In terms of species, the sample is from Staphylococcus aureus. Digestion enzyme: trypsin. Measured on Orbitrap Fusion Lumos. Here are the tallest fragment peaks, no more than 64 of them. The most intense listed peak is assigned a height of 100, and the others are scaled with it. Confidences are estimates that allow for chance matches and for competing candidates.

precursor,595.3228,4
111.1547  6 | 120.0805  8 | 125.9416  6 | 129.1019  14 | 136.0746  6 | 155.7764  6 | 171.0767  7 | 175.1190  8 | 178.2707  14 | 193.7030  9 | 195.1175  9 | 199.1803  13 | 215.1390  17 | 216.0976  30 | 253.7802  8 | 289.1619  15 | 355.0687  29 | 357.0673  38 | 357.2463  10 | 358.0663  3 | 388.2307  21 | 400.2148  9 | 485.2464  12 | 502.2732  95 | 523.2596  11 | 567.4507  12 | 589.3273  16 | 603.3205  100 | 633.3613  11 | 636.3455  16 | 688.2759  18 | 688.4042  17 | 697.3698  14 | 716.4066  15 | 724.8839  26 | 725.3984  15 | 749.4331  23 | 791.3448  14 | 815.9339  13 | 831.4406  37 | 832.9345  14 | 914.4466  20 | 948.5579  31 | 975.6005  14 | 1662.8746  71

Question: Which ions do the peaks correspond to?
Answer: y1 +R at 175.1190, y2 +N at 289.1619, y3 +V at 388.2307, y4 +N at 502.2732, y5 +T at 603.3205, y6 +I at 716.4066, y7 +D at 831.4406, b2 +TN at 216.0976, b5 +IGH at 523.2596, b6 +I at 636.3455, b7 +I at 749.4331, b9 +LI at 975.6005, b13 2+ at 724.8839, b15 +VD at 1662.8746, b19 3+ at 697.3698, y4-NH3 at 485.2464, int. IT at 215.1390

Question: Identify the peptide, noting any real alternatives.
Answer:
1) TNIGHIILIDKDDVDITNVNR [very high]

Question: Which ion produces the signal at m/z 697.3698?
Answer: The signal at m/z 697.3698 is annotated b19 3+: the first 19 residues (TNIGHIILIDKDDVDITNV), charge 3+.

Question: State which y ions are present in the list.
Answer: y1, y2, y3, y4, y5, y6 and y7.

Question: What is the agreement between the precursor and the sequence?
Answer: The calculated m/z is 595.3223, so the error is +0.8 ppm.